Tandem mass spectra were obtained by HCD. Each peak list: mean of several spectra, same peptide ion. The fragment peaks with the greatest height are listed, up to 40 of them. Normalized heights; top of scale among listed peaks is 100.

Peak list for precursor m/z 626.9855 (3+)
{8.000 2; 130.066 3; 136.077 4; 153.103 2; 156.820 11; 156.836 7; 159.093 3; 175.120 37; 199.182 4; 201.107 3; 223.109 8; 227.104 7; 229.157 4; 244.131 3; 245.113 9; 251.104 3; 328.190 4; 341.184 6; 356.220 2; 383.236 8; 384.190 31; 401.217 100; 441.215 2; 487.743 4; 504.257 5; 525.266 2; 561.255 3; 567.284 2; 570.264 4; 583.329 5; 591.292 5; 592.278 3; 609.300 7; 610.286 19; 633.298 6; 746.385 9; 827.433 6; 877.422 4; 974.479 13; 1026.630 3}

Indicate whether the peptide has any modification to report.
No, none.

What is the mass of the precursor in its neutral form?
Applying (m/z − 1.00728) × 3 yields 1877.935 Da.

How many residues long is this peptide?
Peptide length = 15 residues.

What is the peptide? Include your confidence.
SYLELWLPMLETNNR - 99%

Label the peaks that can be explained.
{"imm(Y)": 136.077, "imm(W)": 159.093, "y1": 175.120, "a2": 223.109, "b2": 251.104, "internal-LEL": 356.220, "y8^2": 487.743, "y4": 504.257, "y5": 633.298, "y6": 746.385, "y7": 877.422, "y8": 974.479}

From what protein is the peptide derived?
RNase adapter protein RapZ (rapZ, P0A894), residues 224 to 238.

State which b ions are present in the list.
b2.

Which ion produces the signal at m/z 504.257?
That peak, m/z 504.257, is y4: the last 4 residues (TNNR), charge 1+.